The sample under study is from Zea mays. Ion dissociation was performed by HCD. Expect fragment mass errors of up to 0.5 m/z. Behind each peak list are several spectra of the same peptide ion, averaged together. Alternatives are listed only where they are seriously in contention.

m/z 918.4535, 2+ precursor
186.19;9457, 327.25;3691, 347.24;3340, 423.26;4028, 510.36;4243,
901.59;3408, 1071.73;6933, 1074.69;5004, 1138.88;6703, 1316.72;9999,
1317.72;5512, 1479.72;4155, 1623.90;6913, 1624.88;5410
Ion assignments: y(3)+ +TAR at 347.24, y(4)+ +Y at 510.36, y(11)+ at 1316.72, y(12)+ +Y at 1479.72, y(14)+ +GS at 1623.90, y(11)+ M+1 at 1317.72, y(14)+ M+1 at 1624.88
Putative peptide: LVGSYDMLGLNYYTAR, probability 0.90
Chemical formula: C83H126N20O25S
Monoisotopic mass: 1834.8924 Da
Share of listed intensity explained: 50%